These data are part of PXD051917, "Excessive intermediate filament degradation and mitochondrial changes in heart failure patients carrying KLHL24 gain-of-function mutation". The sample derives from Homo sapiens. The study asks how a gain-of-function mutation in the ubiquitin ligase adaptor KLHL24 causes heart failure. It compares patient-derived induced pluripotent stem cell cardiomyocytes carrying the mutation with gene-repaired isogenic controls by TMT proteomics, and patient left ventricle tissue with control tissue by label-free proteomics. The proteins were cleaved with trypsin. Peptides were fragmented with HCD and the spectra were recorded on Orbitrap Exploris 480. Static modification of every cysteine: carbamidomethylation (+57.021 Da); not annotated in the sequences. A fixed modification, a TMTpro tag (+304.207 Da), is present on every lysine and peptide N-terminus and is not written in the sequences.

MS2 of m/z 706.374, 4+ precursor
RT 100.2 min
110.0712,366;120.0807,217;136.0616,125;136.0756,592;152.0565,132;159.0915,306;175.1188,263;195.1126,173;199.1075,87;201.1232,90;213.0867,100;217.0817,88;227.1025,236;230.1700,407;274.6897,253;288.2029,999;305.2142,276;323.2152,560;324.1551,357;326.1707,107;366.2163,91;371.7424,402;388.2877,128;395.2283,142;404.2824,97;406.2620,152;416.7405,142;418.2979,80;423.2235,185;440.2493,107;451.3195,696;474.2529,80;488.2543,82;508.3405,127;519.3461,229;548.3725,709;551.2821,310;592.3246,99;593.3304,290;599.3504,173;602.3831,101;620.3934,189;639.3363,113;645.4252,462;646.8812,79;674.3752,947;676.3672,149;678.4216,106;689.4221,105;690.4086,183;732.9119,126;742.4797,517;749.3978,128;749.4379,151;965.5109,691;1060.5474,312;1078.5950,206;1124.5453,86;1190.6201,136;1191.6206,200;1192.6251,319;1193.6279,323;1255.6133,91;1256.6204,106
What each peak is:
451.3195  y1 +K
548.3725  y2 +P
274.6897  y2²⁺
645.4252  y3 +P
323.2152  y3²⁺
742.4797  y4 +P
371.7424  y4²⁺
646.8812  y9²⁺
406.2620  b1 +T
519.3461  b2 +L
620.3934  b3 +T
749.4379  b4 +E
965.5109  b6 +TD
1078.5950  b7 +L
602.3831  b3-H2O
324.1551  int(EPP)
326.1707  int(PEV)
423.2235  int(PPEV)
551.2821  int(PPEVQ)
136.0756  imm(Y)
305.2142  whole tag
Proposed sequence: TLTETDLYCEPPEVQPPPK (0.99)
Mods: only the fixed ones; Molecular formula: C114[13C]14H202N24[15N]4O40S; Calculated mass: 2821.4705 Da; Explained intensity: 45%; Bonds covered: 11 of 18; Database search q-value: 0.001; Residues the ladder does not order: T5-D6, Y8-E10, P11-Q15